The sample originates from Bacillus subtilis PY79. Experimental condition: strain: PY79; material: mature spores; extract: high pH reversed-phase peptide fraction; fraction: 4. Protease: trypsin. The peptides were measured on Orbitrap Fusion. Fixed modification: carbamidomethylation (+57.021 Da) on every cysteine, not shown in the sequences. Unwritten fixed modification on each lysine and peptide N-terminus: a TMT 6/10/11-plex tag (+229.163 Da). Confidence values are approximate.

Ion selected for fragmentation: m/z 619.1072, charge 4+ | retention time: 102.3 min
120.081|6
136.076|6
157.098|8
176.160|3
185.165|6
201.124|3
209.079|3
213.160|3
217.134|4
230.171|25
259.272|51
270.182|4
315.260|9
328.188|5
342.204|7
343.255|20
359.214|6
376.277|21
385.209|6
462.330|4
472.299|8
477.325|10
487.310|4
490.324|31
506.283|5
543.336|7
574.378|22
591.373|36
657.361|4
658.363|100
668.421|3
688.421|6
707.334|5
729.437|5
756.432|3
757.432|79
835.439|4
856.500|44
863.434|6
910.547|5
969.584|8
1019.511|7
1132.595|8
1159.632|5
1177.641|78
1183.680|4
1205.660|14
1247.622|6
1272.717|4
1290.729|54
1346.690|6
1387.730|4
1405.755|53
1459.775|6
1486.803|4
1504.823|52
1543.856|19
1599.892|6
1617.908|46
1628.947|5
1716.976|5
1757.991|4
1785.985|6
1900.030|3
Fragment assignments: 185.165: internal VL-28, 213.160: internal VL, 230.171: whole tag, 328.188: internal LVD, 359.214: b1, 376.277: y1, 385.209: internal ADVV, 472.299: b2, 477.325: y2, 543.336: b3, 574.378: y3, 658.363: b4, 688.421: y4, 729.437: a5, 757.432: b5, 856.500: b6, 969.584: b7, 1159.632: y8-18, 1177.641: y8, 1183.680: b9, 1272.717: y9-18, 1290.729: y9, 1405.755: y10, 1486.803: y11-18, 1504.823: y11, 1599.892: y12-18, 1617.908: y12, 1716.976: y13, 1757.991: a14, 1785.985: b14, 1900.030: b15
Candidate: ELADVVLVDIPQLENPTK with a sodium ion in place of a proton (+21.982 Da) (unlocalised), fairly confident
Source protein: Malate dehydrogenase (mdh, P49814)
Location: 28-45
Organism: Bacillus subtilis